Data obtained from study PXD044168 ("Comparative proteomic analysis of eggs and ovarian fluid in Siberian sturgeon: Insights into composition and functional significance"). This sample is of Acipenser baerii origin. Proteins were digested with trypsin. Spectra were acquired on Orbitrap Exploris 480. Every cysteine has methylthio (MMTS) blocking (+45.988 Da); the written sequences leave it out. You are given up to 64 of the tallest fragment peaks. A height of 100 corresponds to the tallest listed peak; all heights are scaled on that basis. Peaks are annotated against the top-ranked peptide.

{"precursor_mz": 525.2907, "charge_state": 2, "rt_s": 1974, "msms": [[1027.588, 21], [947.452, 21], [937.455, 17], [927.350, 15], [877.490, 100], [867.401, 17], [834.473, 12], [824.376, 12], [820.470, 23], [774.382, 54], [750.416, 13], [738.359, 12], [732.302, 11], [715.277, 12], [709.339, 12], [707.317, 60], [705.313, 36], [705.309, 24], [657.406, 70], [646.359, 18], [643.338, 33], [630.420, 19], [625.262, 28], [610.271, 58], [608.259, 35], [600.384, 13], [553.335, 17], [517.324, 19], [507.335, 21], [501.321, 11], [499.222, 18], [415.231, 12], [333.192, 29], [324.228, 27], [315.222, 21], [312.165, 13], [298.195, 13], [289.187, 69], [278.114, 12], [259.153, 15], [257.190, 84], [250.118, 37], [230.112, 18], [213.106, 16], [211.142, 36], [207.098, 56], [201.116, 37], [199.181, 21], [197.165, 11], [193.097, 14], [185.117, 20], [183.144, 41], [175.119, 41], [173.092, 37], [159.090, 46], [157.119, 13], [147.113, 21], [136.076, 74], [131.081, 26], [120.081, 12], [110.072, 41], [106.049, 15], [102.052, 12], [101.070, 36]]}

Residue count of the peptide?
Peptide length = 10 residues.

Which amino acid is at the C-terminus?
Residue: arginine (R).

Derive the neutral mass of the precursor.
1048.567 Da, found by subtracting 1.00728 from the m/z and multiplying the difference by 2.

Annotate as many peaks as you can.
175.119 [y1 +R], 501.321 [y4 +NVL], 600.384 [y5 +V], 657.406 [y6 +G], 820.470 [y7 +Y], 877.490 [y8 +G], 173.092 [b2 +TA], 230.112 [b3 +G], 278.114 [internal GYG], 136.076 [immonium Y]

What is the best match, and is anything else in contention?
TAGYGVNVLR 99%

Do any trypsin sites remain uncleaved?
Missed sites: 0.

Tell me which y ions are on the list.
y1, y4, y5, y6, y7 and y8.